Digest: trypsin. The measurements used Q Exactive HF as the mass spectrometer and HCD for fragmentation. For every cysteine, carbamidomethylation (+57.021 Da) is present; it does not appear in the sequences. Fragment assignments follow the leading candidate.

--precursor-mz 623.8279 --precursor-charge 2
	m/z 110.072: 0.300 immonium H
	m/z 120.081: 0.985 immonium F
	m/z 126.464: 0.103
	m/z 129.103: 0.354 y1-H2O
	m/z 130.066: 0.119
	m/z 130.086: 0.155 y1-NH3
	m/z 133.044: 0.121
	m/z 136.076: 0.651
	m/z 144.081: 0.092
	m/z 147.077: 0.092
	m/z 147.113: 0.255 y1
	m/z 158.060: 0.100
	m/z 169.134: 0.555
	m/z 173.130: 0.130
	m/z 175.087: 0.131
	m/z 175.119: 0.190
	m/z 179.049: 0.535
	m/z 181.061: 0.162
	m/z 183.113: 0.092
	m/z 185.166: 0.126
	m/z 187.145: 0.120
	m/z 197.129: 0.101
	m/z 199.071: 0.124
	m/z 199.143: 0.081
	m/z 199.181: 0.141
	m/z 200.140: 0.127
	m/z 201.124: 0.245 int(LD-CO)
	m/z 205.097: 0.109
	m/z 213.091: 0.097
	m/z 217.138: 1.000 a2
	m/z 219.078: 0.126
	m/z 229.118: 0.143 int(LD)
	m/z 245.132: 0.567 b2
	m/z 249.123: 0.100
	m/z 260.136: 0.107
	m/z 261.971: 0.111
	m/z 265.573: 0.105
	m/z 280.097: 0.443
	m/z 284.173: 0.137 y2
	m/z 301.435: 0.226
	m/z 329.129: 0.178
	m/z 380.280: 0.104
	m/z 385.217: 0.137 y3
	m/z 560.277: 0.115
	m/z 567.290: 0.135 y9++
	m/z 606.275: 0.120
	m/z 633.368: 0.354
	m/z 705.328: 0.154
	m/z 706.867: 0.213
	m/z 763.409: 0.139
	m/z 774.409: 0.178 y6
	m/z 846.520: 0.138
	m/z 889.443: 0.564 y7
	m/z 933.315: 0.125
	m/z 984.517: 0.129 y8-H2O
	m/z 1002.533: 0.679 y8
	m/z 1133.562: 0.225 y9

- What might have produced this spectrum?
  IMLDEFITHK
Probability correct: 0.99

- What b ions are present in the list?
  b2.

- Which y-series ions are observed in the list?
  y1, y2, y3, y6, y7, y8 and y9.